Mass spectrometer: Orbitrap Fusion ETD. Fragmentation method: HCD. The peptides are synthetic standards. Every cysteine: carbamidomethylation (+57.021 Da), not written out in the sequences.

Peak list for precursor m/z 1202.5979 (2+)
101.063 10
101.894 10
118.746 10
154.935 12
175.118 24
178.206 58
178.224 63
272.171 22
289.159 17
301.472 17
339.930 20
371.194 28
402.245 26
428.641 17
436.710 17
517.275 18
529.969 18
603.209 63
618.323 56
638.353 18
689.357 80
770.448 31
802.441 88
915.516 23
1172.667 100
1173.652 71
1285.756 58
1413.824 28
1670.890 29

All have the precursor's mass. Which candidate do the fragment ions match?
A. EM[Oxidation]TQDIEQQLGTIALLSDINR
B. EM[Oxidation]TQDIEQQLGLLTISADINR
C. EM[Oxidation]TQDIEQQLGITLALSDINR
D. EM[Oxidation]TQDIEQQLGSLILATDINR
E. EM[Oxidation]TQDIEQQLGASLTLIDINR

D
Number of matched b and y ions: 8 for A, 8 for B, 8 for C, 12 for D and 8 for E.

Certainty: 0.90
Assignments:
y1	175.118
y2	289.159
y3	402.245
y4	517.275
y5	618.323
y6	689.357
y7	802.441
y8	915.516
y11	1172.667
y12	1285.756
y13	1413.824
y15	1670.890
b5-18	603.209
int(IEQ)	371.194
y11 iso1	1173.652